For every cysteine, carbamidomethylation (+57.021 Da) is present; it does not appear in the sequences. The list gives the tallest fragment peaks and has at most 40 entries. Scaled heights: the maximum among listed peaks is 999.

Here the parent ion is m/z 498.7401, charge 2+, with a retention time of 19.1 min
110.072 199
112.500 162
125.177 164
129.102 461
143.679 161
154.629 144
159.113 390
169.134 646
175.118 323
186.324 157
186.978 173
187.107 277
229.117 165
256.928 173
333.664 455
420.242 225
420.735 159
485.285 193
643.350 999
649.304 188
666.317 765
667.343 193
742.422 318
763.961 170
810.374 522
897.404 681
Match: VSGSP(ox)SSGFR (prob. 35%)
Precursor neutral mass: 995.466 Da
Peaks accounted for: 159.113 a2+; 175.118 y1+; 187.107 b2+; 333.664 y6++; 666.317 y6+; 810.374 y8+; 897.404 y9+

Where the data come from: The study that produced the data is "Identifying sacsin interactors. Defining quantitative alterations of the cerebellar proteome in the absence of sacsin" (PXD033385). The study's record names Homo sapiens and Mus musculus. Conditions of this sample: strain: C57BL/6; material: cerebellum; genotype: wild type; extract: whole tissue lysate (8 M urea); method: Orbitrap Exploris 480. Digest: trypsin. The fragments were produced by HCD.